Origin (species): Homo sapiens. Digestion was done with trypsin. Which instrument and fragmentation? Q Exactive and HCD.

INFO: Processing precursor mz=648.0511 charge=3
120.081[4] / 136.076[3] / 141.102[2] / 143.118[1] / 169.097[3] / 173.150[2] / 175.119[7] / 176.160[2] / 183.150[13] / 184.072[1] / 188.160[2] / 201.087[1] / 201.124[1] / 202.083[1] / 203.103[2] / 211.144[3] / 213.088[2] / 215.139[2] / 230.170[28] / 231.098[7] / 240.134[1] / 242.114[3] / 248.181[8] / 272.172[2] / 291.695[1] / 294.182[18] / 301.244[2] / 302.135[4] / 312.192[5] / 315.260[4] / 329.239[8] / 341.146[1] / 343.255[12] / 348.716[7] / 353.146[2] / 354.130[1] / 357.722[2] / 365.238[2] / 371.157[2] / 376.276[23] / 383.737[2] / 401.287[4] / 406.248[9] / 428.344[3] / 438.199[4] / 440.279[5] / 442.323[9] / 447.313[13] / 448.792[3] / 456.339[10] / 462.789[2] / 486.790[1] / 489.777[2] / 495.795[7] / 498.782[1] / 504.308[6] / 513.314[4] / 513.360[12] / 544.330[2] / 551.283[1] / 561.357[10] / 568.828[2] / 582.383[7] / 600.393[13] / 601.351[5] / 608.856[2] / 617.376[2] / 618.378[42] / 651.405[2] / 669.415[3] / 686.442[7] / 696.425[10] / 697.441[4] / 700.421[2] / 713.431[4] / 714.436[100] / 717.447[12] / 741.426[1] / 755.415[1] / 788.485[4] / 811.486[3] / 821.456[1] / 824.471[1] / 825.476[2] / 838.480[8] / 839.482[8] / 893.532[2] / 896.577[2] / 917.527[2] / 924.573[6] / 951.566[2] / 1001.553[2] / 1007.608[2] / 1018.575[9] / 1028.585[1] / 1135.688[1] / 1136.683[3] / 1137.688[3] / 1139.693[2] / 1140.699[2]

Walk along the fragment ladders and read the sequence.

The neutral mass calculated from the precursor m/z 648.0511 and charge 3+ is 1941.131 Da.

y fragments, read from the C-terminus, starting with one water and one proton (19.018):
y1 376.276: +357.258 = K(+229.16)
y2 447.313: +71.037 = A
y3 561.357: +114.044 = N
y4 618.378: +57.021 = G
y5 717.447: +99.069 = V
y6 788.485: +71.038 = A
y7 917.527: +129.042 = E
y8 1018.575: +101.048 = T
Delta mass, final y ion to intact peptide (MH+): 923.56 = an unassigned stretch

b ions in order from the N-terminus, measured from a proton (1.007):
b1 329.239: +328.232 = V with the terminal +229.16
b2 442.323: +113.084 = L/I
b3 513.360: +71.037 = A
b4 600.393: +87.033 = S
b5 714.436: +114.043 = N
b6 811.486: +97.050 = P
b7 924.573: +113.087 = L/I

The assignment is (+229.16)-VLASNPITEAVGNAK(+229.16), and calculation gives its mass as 1941.130 Da. The steps do not tell L from I, so the letters chosen there are not shown by the ladders.

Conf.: very high
Fragment assignments:
  376.276 y(1)
  447.313 y(2)
  561.357 y(3)
  618.378 y(4)
  717.447 y(5)
  788.485 y(6)
  917.527 y(7)
  1018.575 y(8)
  329.239 b(1)
  442.323 b(2)
  513.360 b(3)
  600.393 b(4)
  714.436 b(5)
  811.486 b(6)
  924.573 b(7)
  544.330 y(3)-NH3
  601.351 y(4)-NH3
  700.421 y(5)-NH3
  1001.553 y(8)-NH3
  582.383 b(4)-H2O
  696.425 b(5)-H2O
  1007.608 b(8)-H2O
  301.244 a(1)
  686.442 a(5)
  896.577 a(7)
  183.150 PI-CO internal
  184.072 SN-H2O internal
  201.087 EA internal
  202.083 SN internal
  203.103 TE-CO internal
  211.144 PI internal
  213.088 TE-H2O internal
  215.139 IT internal
  231.098 TE internal
  294.182 PIT-H2O internal
  302.135 TEA internal
  312.192 PIT internal
  230.170 tag ion